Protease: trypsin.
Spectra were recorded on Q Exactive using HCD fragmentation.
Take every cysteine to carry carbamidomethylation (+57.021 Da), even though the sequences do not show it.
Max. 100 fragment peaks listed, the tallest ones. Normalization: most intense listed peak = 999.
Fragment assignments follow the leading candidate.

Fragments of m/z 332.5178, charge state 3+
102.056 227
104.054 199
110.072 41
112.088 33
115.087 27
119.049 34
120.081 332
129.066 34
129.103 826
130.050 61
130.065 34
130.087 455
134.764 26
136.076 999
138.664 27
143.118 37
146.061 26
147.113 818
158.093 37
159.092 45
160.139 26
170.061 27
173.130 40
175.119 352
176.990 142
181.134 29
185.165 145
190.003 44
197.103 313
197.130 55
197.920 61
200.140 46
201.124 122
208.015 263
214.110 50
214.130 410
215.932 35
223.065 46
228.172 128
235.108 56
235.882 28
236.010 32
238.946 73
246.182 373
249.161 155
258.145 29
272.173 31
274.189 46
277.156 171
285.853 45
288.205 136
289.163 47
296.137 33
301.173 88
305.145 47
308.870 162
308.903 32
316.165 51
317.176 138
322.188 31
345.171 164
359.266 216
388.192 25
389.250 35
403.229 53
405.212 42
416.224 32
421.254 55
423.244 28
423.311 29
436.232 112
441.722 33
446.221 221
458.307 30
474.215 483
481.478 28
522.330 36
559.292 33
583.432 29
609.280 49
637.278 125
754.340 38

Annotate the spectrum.
147.113: y1, 246.182: y2, 359.266: y3, 522.330: y4, 214.130: b2, 345.171: b3, 474.215: b4, 637.278: b5, 129.103: y1-H2O, 130.087: y1-NH3, 228.172: y2-H2O, 197.103: b2-NH3, 317.176: a3, 446.221: a4, 609.280: a5, 249.161: int YL-CO, 277.156: int YL, 102.056: immonium E, 104.054: immonium M, 112.088: immonium R-NH3, 136.076: immonium Y

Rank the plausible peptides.
GRMEYLVK (firm)

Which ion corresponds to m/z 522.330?
The ion at m/z 522.330 is y4, corresponding to the last 4 residues (YLVK), charge 1+.

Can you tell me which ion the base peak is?
m/z 136.076 is assigned as immonium Y, that is, the immonium ion of tyrosine.

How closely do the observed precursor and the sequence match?
Error in ppm: +4.6 (calculated m/z 332.5163).

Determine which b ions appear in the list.
b2, b3, b4 and b5.